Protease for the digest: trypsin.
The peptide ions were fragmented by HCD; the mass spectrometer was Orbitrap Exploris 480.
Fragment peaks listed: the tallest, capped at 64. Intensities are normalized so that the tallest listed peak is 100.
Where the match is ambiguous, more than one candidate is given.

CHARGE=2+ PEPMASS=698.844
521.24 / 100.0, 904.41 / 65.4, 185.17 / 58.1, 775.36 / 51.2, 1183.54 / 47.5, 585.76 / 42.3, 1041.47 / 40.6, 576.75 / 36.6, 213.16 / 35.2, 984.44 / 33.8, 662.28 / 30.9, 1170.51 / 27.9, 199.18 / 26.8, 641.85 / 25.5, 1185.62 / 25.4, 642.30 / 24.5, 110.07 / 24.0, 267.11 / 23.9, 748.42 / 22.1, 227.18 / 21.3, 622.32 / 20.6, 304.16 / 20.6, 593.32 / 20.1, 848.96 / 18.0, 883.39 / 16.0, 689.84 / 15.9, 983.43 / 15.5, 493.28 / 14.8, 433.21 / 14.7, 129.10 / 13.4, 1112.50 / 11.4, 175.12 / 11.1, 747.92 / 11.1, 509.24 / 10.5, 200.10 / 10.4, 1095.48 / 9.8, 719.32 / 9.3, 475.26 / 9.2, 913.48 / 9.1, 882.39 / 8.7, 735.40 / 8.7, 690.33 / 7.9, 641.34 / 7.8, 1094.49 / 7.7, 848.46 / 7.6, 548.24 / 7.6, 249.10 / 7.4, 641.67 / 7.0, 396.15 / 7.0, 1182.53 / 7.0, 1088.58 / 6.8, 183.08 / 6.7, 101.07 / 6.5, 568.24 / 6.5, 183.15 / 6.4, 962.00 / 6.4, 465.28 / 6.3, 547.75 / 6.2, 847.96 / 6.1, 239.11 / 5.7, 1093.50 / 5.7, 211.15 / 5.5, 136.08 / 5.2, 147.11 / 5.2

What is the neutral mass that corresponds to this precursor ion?
1395.673 Da, from (m/z − 1.00728) × 2.

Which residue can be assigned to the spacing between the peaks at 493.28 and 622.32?
A gap of 129.04 fits glutamate (E), residue mass 129.04.

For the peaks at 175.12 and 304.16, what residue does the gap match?
The residue matching the gap of 129.04 is glutamate (E), residue mass 129.04.

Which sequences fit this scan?
LLEHEINDEER (confidence 0.99)

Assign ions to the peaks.
110.07 → imm H
175.12 → y1+
199.18 → a2+
227.18 → b2+
239.11 → int(EH-CO)
249.10 → int(EH-H2O)
267.11 → int(EH)
304.16 → y2+
396.15 → int(EHE)
433.21 → y3+
465.28 → a4+
493.28 → b4+
509.24 → int(LEHE)
521.24 → y8++
576.75 → y9-H2O++
585.76 → y9++
622.32 → b5+
642.30 → y10++
662.28 → y5+
689.84 → parent-H2O++
690.33 → parent-NH3++
735.40 → b6+
775.36 → y6+
904.41 → y7+
1041.47 → y8+
1093.50 → b9+
1170.51 → y9+

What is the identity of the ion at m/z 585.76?
Peak at m/z 585.76, assigned y9++: the last 9 residues (EHEINDEER), charge 2+.